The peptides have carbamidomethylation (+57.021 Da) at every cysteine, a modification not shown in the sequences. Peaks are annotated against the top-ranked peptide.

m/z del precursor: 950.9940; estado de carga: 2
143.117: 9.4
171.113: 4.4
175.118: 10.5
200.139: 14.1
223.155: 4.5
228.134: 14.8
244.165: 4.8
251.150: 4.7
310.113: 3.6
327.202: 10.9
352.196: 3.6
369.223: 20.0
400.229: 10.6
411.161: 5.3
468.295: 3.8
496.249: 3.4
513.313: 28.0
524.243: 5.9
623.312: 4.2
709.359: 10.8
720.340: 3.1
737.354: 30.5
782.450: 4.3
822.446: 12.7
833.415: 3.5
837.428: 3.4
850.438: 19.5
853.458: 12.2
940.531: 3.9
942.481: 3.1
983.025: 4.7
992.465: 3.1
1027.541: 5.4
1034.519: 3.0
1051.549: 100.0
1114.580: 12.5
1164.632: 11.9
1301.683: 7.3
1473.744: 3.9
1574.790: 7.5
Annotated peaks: 175.12: y1 +R, 400.23: y3 +PQ, 513.31: y4 +L, 853.46: y7 +PQD, 1051.55: y9 +PT, 1164.63: y10 +I, 1301.68: y11 +H, 1473.74: y13 +GD, 1574.79: y14 +T, 837.43: y15(2+) +V, 228.13: b2 +NL, 327.20: b3 +V, 737.35: b7, 850.44: b8 +I, 1034.52: y9-NH3, 833.42: b8-NH3, 200.14: a2, 709.36: a7, 822.45: a8, 942.48: p-NH3(2+), 223.16: int(HI-CO), 251.15: int(HI), 310.11: int(GDH), 411.16: int(TGDH)
ID: NLVTGDHIPTPQDLPQR
Match confidence: secure, 99%
Lower-ranked matches: none
Modified residues: none
Monoisotopic mass: 1899.9803 Da
Error: -3.6 ppm
Protein: Alpha-endosulfine (Ensa, P60840)
Position in protein: 90-106
Protein's organism: Mus musculus
Order not fixed by the main ion series: N1-L2, G5-D6, P9-T10, P11-D13, P15-Q16

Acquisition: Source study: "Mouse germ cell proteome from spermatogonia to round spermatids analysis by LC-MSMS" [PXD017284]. Sample source (organism): Mus musculus. Experimental condition: material: male germ cells; fraction: fraction 2. Enzymatic digestion was performed using trypsin. Acquisition: HCD on Q Exactive HF.